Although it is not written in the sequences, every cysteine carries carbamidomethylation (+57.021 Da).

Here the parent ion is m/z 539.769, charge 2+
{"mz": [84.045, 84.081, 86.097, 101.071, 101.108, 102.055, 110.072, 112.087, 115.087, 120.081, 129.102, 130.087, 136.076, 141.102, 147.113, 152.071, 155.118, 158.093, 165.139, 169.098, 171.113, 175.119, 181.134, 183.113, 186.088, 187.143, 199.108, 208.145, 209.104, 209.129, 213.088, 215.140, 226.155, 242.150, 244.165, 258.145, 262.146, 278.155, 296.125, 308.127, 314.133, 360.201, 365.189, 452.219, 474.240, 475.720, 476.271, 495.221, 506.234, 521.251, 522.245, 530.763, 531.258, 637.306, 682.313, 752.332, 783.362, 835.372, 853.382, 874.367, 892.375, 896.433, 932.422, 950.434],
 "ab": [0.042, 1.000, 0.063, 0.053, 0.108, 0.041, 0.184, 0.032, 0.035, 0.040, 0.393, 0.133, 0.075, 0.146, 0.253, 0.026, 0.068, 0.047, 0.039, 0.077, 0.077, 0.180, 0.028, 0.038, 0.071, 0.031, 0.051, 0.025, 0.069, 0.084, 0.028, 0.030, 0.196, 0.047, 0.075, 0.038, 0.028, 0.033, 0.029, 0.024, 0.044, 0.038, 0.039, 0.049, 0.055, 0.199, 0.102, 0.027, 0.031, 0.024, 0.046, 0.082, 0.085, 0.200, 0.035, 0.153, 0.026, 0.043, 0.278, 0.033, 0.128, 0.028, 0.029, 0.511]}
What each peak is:
y_1+: 175.119
y_3+: 360.201
y_4+: 474.240
y_5+: 637.306
y_6+: 752.332
y_7+: 853.382
y_8+: 950.434
y_8++: 475.720
b_2+: 226.155
y_1-NH3+: 158.093
y_7-H2O+: 835.372
y_8-H2O+: 932.422
b_2-H2O+: 208.145
b_2-NH3+: 209.129
a_1+: 101.108
parent-H2O++: 530.763
parent-NH3++: 531.258
int PTD-H2O: 296.125
int PTD: 314.133
imm. Q-NH3: 84.045
imm. K-NH3: 84.081
imm. Q: 101.071
imm. R-NH3: 112.087
imm. Y: 136.076
Leading candidate: KPTDYNGQR (0.99)
Modifications: none
Matched intensity: 57%
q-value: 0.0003
Organism: Caenorhabditis elegans
Precursor neutral mass: 1077.523 Da
Residues the ladder does not order: G7-Q8

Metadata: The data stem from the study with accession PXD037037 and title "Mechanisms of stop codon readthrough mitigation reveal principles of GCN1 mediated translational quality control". Species listed for the study: Caenorhabditis elegans and Homo sapiens. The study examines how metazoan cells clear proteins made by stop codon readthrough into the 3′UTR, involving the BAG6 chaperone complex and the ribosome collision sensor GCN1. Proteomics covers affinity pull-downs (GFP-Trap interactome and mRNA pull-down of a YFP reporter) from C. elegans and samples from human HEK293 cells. The digestion used trypsin. Instrument: Q Exactive HF (fragmentation by HCD).